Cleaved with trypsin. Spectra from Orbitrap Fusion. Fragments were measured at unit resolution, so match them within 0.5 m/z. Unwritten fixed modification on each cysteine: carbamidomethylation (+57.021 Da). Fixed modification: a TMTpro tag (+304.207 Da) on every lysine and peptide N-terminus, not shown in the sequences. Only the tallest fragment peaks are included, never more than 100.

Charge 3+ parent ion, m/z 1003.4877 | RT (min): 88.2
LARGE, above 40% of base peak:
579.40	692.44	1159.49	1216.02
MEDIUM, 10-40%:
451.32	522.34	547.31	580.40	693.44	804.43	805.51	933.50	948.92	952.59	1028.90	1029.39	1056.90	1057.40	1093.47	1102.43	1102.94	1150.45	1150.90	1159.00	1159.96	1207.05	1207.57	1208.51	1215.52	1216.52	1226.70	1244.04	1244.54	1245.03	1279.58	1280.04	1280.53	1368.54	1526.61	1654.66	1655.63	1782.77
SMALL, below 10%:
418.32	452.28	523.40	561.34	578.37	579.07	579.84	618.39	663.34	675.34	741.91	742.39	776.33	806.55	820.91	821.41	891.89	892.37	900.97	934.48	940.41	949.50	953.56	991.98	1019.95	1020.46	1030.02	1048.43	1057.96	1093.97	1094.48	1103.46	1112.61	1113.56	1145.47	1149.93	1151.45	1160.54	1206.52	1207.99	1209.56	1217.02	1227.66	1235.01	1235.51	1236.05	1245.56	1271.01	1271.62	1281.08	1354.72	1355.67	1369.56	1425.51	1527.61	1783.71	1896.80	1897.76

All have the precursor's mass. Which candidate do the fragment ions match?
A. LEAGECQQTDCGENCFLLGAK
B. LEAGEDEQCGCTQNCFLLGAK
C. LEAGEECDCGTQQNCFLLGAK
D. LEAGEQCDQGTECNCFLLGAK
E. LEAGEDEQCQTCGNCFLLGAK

The answer is C, LEAGEECDCGTQQNCFLLGAK. b and y ions matched in the spectrum: 17 for A, 19 for B, 27 for C, 19 for D and 17 for E.

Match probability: 99%
Marked peaks: 418.32 -> b1, 451.32 -> y1, 452.28 -> y1 13C, 522.34 -> y2, 523.40 -> y2 13C, 547.31 -> b2, 561.34 -> y3-H2O, 579.40 -> y3, 618.39 -> b3, 675.34 -> b4, 692.44 -> y4, 693.44 -> y4 13C, 741.91 -> y10++, 804.43 -> b5, 805.51 -> y5, 806.55 -> y5 13C, 820.91 -> y12++, 900.97 -> y13++, 933.50 -> b6, 934.48 -> b6 13C, 948.92 -> b14++, 952.59 -> y6, 953.56 -> y6 13C, 1019.95 -> b15-H2O++, 1028.90 -> b15++, 1093.47 -> b7, 1102.43 -> b16++, 1112.61 -> y7, 1113.56 -> y7 13C, 1149.93 -> b17-H2O++, 1159.49 -> b17++, 1206.52 -> b18-H2O++, 1208.51 -> b8, 1209.56 -> b8 13C, 1216.02 -> b18++, 1226.70 -> y8, 1227.66 -> y8 13C, 1235.01 -> b19-H2O++, 1244.54 -> b19++, 1280.04 -> b20++, 1354.72 -> y9, 1355.67 -> y9 13C, 1368.54 -> b9, 1369.56 -> b9 13C, 1425.51 -> b10, 1526.61 -> b11, 1527.61 -> b11 13C, 1654.66 -> b12, 1655.63 -> b12 13C, 1782.77 -> b13, 1783.71 -> b13 13C, 1896.80 -> b14, 1897.76 -> b14 13C